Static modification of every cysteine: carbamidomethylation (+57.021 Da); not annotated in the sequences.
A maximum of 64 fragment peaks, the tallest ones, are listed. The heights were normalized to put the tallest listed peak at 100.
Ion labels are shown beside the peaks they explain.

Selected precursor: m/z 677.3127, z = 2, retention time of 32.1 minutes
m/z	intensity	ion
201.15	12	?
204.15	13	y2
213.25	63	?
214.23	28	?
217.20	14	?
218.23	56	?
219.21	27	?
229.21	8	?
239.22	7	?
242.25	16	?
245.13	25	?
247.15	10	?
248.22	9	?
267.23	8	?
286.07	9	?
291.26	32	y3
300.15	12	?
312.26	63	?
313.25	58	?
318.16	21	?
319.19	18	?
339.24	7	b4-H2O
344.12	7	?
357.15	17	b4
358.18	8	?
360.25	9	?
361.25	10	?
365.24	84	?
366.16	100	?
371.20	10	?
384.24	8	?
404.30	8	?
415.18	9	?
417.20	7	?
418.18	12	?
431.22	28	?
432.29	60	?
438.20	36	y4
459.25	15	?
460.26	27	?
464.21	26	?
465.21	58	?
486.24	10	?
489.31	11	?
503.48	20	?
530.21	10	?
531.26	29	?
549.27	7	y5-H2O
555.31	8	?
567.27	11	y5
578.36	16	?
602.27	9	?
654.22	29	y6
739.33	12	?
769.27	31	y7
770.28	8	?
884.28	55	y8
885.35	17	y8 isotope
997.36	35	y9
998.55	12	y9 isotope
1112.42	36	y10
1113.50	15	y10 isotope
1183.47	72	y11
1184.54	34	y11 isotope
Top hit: AVADLDDSEFSGK
P(correct): 99%
Modifications: none
Calculated monoisotopic mass: 1352.6096 Da
Share of listed intensity explained: 30%
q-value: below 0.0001

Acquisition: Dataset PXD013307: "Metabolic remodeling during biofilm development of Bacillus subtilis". The sample was taken from Bacillus subtilis subsp. subtilis NCIB 3610 = ATCC 6051 = DSM 10. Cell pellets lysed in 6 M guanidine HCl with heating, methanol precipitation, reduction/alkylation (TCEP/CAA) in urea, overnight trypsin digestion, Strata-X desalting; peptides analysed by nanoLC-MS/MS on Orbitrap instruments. The sample: strain: NCIB 3610; material: pellicle biofilm cells; time: 32 h. enzyme=trypsin. Dissociation method: HCD. The fragment scans are low resolution (about ±0.5 m/z).